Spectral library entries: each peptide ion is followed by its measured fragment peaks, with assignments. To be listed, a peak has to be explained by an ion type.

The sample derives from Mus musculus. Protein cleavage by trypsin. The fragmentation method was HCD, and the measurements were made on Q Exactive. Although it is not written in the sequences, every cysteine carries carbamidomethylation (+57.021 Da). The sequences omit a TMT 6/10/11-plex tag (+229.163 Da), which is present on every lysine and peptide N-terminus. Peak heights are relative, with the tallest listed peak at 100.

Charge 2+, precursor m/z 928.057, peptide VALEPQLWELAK
* 101.071 : 3 "Imm-Q"
* 102.055 : 3 "Imm-E"
* 159.091 : 21 "Imm-W"
* 185.128 : 2 "internal AL"
* 198.123 : 2 "internal PQ-28"
* 226.118 : 18 "internal PQ"
* 230.170 : 100 "intact tag"
* 301.243 : 23 "a1"
* 316.128 : 2 "internal WE"
* 329.238 : 34 "b1"
* 339.202 : 11 "internal PQL"
* 372.280 : 6 "a2"
* 376.275 : 54 "y1"
* 400.275 : 43 "b2"
* 429.213 : 3 "internal LWE"
* 447.312 : 25 "y2"
* 485.364 : 6 "a3"
* 513.359 : 30 "b3"
* 525.281 : 2 "internal PQLW"
* 560.396 : 15 "y3"
* 614.406 : 10 "a4"
* 642.401 : 44 "b4"
* 654.322 : 4 "internal PQLWE"
* 689.438 : 10 "y4"
* 767.406 : 2 "internal PQLWEL"
* 867.511 : 7 "b6"
* 875.517 : 11 "y5"
* 980.597 : 6 "b7"
* 988.601 : 4 "y6"
* 989.603 : 5 "y6 13C"
* 1166.670 : 2 "b8"
* 1167.675 : 2 "b8 13C"
* 1213.712 : 13 "y8"
* 1295.721 : 2 "b9"
Probability: 99%

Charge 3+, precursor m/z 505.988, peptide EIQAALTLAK
* 101.071 : 8 "Imm-Q"
* 157.133 : 4 "internal AL-28"
* 185.128 : 2 "internal AL"
* 187.144 : 24 "internal LT-28"
* 197.128 : 9 "internal LT-18"
* 215.139 : 10 "internal LT"
* 230.170 : 22 "intact tag"
* 242.150 : 1 "internal IQ"
* 268.165 : 5 "internal ALT-18"
* 286.175 : 3 "internal ALT"
* 331.218 : 3 "a1"
* 359.212 : 17 "b1"
* 359.248 : 1 "y1-17"
* 376.275 : 45 "y1"
* 444.301 : 4 "a2"
* 447.312 : 100 "y2"
* 472.296 : 25 "b2"
* 560.396 : 31 "y3"
* 572.359 : 3 "a3"
* 600.354 : 51 "b3"
* 643.393 : 8 "a4"
* 643.432 : 1 "y4-18"
* 654.365 : 2 "b4-17"
* 661.443 : 25 "y4"
* 671.391 : 70 "b4"
* 714.433 : 6 "a5"
* 725.401 : 2 "b5-17"
* 742.428 : 60 "b5"
* 756.516 : 2 "y5-18"
* 774.526 : 5 "y5"
* 827.523 : 1 "a6"
* 855.512 : 9 "b6"
* 938.549 : 11 "b7-18"
* 956.559 : 3 "b7"
Probability: 99%

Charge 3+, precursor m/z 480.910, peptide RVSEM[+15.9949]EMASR
* 102.055 : 17 "Imm-E"
* 104.053 : 15 "Imm-M"
* 112.087 : 9 "Imm-R-17"
* 158.092 : 11 "y1-17"
* 175.119 : 23 "y1"
* 193.639 : 10 "b1(2+)"
* 230.170 : 2 "intact tag"
* 245.124 : 8 "y2-17"
* 262.151 : 4 "y2"
* 286.689 : 2 "b3(2+)"
* 316.162 : 2 "y3-17"
* 333.188 : 14 "y3"
* 351.210 : 13 "b4(2+)"
* 459.576 : 100 "p-64(3+)"
* 464.228 : 8 "y4"
* 468.313 : 7 "b2-17"
* 554.769 : 4 "b7(2+)"
* 555.344 : 8 "b3-17"
* 575.256 : 2 "y5-18"
* 593.270 : 5 "y5"
* 676.308 : 10 "y6-64"
* 684.387 : 16 "b4-17"
* 701.413 : 2 "b4"
* 805.351 : 2 "y7-64"
* 892.382 : 3 "y8-64"
* 991.449 : 2 "y9-64"
Probability: 98%

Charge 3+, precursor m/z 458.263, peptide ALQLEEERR
* 101.071 : 31 "Imm-Q"
* 102.055 : 35 "Imm-E"
* 112.087 : 33 "Imm-R-17"
* 157.108 : 4 "y1-18"
* 158.092 : 9 "y1-17"
* 166.113 : 65 "y2(2+)"
* 175.119 : 100 "y1"
* 221.629 : 7 "y3-18(2+)"
* 225.123 : 5 "internal LE-18"
* 230.170 : 25 "intact tag"
* 230.635 : 46 "y3(2+)"
* 242.150 : 13 "internal LQ"
* 243.133 : 5 "internal LE"
* 273.212 : 14 "a1"
* 286.151 : 10 "y4-18(2+)"
* 286.643 : 5 "y4-17(2+)"
* 295.156 : 28 "y4(2+)"
* 301.207 : 61 "b1"
* 314.193 : 14 "y2-17"
* 331.220 : 11 "y2"
* 359.677 : 5 "y5(2+)"
* 386.296 : 14 "a2"
* 414.291 : 96 "b2"
* 415.193 : 6 "internal EER"
* 416.219 : 6 "y6(2+)"
* 443.235 : 13 "y3-17"
* 460.261 : 7 "y3"
* 471.735 : 6 "y7-17(2+)"
* 514.355 : 13 "a3"
* 525.323 : 6 "b3-17"
* 536.790 : 16 "y8(2+)"
* 542.349 : 89 "b3"
* 544.236 : 6 "internal EEER"
* 572.274 : 19 "y4-17"
* 589.304 : 7 "y4"
* 627.438 : 5 "a4"
* 638.406 : 6 "b4-17"
* 655.433 : 16 "b4"
* 701.320 : 22 "y5-17"
* 718.348 : 8 "y5"
* 756.480 : 5 "a5"
* 784.475 : 14 "b5"
* 814.404 : 17 "y6-17"
* 831.429 : 4 "y6"
* 913.522 : 7 "b6"
* 942.464 : 6 "y7-17"
Probability: 99%